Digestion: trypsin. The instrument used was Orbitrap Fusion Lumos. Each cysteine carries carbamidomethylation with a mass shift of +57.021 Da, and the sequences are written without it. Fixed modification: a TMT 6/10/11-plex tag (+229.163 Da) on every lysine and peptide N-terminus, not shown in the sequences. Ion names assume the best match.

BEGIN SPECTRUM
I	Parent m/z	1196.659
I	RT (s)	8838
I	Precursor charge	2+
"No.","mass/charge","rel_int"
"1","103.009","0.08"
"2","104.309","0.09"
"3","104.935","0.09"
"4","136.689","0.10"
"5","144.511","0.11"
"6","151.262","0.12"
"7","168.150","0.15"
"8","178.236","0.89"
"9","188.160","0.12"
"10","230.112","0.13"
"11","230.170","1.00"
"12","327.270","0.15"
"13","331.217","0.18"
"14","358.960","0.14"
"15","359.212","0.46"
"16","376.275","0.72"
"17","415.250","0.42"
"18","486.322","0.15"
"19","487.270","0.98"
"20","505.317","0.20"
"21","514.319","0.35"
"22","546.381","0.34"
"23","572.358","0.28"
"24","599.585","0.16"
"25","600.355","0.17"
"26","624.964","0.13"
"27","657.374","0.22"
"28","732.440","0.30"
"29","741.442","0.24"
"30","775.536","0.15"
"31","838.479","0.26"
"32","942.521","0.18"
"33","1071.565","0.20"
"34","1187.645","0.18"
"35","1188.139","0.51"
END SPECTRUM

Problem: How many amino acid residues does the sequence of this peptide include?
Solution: 17 residues long.

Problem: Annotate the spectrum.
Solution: 230.170 tag ion, 376.275 y1, 1188.139 prec-NH3++, 415.250 b2, 514.319 b3, 546.381 y3, 741.442 b5, 1071.565 b8, 942.521 b7, 1187.645 prec-H2O++, 486.322 a3

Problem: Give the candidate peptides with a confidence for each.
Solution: GQVLNSNELQELYEGLK (99%)

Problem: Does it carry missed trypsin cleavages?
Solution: None.

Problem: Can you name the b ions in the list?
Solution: b2, b3, b5, b7 and b8.

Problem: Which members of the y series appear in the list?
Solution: y1 and y3.